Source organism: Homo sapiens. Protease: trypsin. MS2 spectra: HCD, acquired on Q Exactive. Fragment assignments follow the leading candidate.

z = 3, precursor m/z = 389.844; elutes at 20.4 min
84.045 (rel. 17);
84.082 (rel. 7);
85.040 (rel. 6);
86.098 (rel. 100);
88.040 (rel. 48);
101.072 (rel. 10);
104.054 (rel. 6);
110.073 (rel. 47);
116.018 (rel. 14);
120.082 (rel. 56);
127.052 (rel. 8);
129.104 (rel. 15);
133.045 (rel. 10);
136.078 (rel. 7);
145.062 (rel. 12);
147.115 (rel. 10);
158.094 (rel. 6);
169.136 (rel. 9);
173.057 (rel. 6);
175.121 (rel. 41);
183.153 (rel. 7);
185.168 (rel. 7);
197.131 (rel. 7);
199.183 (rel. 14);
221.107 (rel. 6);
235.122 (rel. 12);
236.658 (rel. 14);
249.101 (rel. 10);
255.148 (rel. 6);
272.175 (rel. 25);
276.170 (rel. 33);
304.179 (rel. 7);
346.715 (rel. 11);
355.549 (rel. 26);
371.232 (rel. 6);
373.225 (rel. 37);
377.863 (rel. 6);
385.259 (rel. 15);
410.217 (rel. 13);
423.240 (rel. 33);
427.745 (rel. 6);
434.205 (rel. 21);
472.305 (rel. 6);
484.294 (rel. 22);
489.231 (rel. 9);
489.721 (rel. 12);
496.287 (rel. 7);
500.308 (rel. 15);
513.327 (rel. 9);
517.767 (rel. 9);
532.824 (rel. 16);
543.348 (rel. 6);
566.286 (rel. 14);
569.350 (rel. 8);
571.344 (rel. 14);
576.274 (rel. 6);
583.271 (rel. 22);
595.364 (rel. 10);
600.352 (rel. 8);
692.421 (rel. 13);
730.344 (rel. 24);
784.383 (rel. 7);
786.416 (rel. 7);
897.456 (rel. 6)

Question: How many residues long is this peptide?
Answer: Residues: 9.

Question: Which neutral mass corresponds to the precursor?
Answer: 1166.510 Da, where the mass equals 3 times (m/z − 1.00728).

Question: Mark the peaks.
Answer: 175.12 y1 +R; 276.17 y2 +T; 423.24 y3 +F; 583.27 y4 +C(+57.02); 730.34 y5 +F; 434.21 y6 2+ +H; 173.06 b2 +DG; 158.09 y1-NH3; 489.23 y7-H2O 2+; 489.72 y7-NH3 2+; 88.04 a1; 145.06 a2; 84.05 immonium Q-NH3; 101.07 immonium Q; 110.07 immonium H; 120.08 immonium F; 133.05 immonium C(cam)

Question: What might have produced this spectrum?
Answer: DGQHFC(+57.02)FTR [0.99]